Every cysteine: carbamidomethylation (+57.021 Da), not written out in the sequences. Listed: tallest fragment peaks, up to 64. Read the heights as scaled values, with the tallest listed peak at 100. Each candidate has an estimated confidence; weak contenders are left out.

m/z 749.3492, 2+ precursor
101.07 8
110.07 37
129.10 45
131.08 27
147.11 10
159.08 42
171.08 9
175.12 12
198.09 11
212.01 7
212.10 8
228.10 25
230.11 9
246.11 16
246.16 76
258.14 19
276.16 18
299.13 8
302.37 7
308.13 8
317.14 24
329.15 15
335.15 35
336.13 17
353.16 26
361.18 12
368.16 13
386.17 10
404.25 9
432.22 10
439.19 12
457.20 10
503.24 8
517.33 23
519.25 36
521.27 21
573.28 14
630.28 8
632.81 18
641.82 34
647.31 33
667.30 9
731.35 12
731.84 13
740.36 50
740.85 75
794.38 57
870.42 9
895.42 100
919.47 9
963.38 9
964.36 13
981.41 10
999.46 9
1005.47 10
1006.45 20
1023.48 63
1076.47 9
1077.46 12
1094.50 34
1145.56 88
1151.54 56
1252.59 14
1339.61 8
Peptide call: SASTGAQTFQSADAR (0.99)
Mods: none
Molecular formula: C60H96N20O25
Calculated monoisotopic mass: 1496.6855 Da
Share of listed intensity explained: 46%
Cleavages seen: 12 of 14
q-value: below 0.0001
Observed mass: 1496.684 Da
Peak assignments: 175.12 -> y1, 246.16 -> y2, 361.18 -> y3, 432.22 -> y4, 519.25 -> y5, 647.31 -> y6, 794.38 -> y7, 895.42 -> y8, 1023.48 -> y9, 1151.54 -> y11, 1339.61 -> y13, 159.08 -> b2, 246.11 -> b3, 630.28 -> y6-NH3, 1005.47 -> y9-H2O, 1006.45 -> y9-NH3, 503.24 -> y9-H2O 2+, 228.10 -> b3-H2O, 329.15 -> b4-H2O, 386.17 -> b5-H2O, 457.20 -> b6-H2O, 131.08 -> a2, 212.10 -> internal QT-H2O, 230.11 -> internal QT, 101.07 -> imm. Q

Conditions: The study's record names Mus musculus and Rattus norvegicus. Sample details: material: brain membrane fraction; treatment: none (input membranes); method: Q Exactive HF-X, HCD top25. The sample was digested using trypsin. Fragmentation by HCD.